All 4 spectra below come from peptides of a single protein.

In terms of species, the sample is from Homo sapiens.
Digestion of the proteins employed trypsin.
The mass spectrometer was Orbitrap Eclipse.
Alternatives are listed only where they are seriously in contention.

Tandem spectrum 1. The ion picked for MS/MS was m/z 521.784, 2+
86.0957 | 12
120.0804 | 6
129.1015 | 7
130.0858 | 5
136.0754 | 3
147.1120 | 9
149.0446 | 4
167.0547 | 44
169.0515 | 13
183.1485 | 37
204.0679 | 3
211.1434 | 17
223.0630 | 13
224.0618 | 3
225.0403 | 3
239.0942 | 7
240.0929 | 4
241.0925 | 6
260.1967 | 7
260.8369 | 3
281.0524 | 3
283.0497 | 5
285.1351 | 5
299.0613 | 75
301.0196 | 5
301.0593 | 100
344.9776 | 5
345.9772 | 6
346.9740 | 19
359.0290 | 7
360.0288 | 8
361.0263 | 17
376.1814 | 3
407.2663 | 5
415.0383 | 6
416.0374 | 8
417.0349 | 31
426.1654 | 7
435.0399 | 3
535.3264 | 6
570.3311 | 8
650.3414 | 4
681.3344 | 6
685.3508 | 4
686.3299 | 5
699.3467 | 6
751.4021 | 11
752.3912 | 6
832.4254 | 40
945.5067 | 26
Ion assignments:
y1 +K	147.1120
y2 +L	260.1967
y3 +F	407.2663
y4 +Y	570.3311
y5 +D	685.3508
y6 +F	832.4254
y7 +L	945.5067
b2 +PL	211.1434
y1-H2O	129.1015
y1-NH3	130.0858
a2	183.1485
FDY internal	426.1654
L/I immonium	86.0957
F immonium	120.0804
Y immonium	136.0754
Suggested sequence: PLFDYFLK (very strong)

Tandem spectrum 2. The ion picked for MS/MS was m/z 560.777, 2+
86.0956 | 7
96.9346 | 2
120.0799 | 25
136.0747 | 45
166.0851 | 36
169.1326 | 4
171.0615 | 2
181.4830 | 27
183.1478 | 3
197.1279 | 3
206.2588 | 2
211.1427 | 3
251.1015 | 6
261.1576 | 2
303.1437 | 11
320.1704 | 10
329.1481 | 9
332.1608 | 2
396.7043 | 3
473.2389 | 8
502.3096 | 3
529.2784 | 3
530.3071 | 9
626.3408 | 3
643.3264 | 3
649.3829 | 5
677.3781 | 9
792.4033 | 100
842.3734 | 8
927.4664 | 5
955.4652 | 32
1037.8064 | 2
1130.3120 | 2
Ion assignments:
y1 +F	166.0851
y2 +Y	329.1481
b2 +YR	320.1704
b4 +PL	530.3071
b5 +F	677.3781
b6 +D	792.4033
b6++	396.7043
b7 +Y	955.4652
b2-NH3	303.1437
a4	502.3096
a5	649.3829
a7	927.4664
PL-CO internal	183.1478
PL internal	211.1427
LF internal	261.1576
PLFD internal	473.2389
L/I immonium	86.0956
F immonium	120.0799
Y immonium	136.0747
Suggested sequence: YRPLFDYF (very strong)

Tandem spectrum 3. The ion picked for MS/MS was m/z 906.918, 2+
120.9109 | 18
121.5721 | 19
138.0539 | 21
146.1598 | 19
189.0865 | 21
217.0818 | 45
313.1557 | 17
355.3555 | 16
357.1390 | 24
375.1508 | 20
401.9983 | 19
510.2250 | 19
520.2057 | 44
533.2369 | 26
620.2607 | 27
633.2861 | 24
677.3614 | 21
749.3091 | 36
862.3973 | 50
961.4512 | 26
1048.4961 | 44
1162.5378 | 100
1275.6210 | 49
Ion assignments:
y4	533.2369
y5 +S	620.2607
y6 +E	749.3091
y7 +I	862.3973
y9 +SV	1048.4961
y10 +N	1162.5378
y11 +L	1275.6210
b2 +SE	217.0818
b4 +GT	375.1508
b4-H2O	357.1390
b5-H2O	520.2057
b6-H2O	633.2861
a2	189.0865
Suggested sequence: SEGTYLNSVIESHTEF (very strong)

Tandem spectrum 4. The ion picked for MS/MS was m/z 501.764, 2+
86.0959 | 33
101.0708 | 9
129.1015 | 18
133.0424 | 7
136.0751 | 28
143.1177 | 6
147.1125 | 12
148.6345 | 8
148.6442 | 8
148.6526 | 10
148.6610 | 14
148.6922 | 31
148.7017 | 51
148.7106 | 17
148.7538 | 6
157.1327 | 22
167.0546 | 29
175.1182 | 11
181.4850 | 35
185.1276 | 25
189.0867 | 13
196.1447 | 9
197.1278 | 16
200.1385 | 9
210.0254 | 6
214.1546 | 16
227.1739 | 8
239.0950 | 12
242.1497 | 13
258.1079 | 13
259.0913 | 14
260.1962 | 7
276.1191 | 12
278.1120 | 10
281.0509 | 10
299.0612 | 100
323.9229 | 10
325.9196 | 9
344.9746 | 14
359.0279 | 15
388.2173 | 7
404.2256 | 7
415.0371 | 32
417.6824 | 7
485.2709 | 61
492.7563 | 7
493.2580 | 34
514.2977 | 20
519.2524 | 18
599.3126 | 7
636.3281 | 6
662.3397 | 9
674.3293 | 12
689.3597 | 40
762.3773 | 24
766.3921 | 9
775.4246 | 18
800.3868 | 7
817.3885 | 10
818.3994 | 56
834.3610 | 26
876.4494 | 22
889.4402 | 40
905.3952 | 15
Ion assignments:
y1 +R	175.1182
y3 +QT	404.2256
y4 +D	519.2524
y6 +GI	689.3597
y7 +E	818.3994
y8 +A	889.4402
b2 +IA	185.1276
b6	599.3126
y7-H2O	800.3868
a2	157.1327
precursor-H2O++	492.7563
precursor-NH3++	493.2580
AEG internal	258.1079
L/I immonium	86.0959
Q immonium	101.0708
Suggested sequence: IAEGIDQTR (very strong)

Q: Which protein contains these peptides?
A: Isoleucine--tRNA ligase, cytoplasmic (IARS1, P41252).

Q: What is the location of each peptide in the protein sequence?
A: YRPLFDYF (289-296), PLFDYFLK (291-298), IAEGIDQTR (557-565), SEGTYLNSVIESHTEF (1017-1032).

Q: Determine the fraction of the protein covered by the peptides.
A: They cover 3% of the protein, 35 of its 1262 residues.